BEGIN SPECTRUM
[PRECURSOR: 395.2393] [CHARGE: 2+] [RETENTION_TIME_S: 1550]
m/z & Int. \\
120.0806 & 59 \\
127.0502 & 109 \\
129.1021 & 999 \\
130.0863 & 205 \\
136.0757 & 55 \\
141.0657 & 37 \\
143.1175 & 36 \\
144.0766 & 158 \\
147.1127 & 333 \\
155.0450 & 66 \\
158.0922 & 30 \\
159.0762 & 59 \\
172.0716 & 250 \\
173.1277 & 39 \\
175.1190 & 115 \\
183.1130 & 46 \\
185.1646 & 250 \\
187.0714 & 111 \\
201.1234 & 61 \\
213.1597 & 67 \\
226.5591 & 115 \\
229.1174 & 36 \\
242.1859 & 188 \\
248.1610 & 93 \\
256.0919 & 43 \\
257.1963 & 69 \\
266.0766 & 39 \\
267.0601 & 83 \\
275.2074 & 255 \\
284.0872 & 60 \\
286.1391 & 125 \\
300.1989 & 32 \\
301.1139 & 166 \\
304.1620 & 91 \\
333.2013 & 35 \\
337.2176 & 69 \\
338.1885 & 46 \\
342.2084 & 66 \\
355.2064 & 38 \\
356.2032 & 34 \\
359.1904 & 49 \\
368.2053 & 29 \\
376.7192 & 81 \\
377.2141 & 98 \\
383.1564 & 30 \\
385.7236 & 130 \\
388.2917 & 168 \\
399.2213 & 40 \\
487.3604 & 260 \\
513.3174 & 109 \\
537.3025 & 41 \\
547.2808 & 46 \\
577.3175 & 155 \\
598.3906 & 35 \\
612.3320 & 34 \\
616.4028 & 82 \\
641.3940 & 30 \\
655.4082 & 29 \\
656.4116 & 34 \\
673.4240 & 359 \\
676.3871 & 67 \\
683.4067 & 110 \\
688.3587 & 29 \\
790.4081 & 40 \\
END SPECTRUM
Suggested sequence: IVSIETK (confidence 65%); LVTDLTK (confidence 15%); something else (confidence 20%)
Explained peaks under the best match: 129.1021 y(1)-H2O, 130.0863 y(1)-NH3, 147.1127 y(1), 185.1646 a(2), 213.1597 b(2), 248.1610 y(2), 359.1904 y(3)-H2O, 577.3175 y(5), 676.3871 y(6)

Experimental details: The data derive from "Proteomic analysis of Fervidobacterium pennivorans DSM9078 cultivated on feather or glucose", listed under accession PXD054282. The sample derives from Fervidobacterium pennivorans DSM 9078. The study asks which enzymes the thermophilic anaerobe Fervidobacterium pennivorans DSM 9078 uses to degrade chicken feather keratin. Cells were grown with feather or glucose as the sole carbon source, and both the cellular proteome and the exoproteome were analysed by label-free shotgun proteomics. Sample details: strain: DSM 9078; genome: CP003260. Proteins were digested with trypsin. MS instrument: Orbitrap Exploris 480.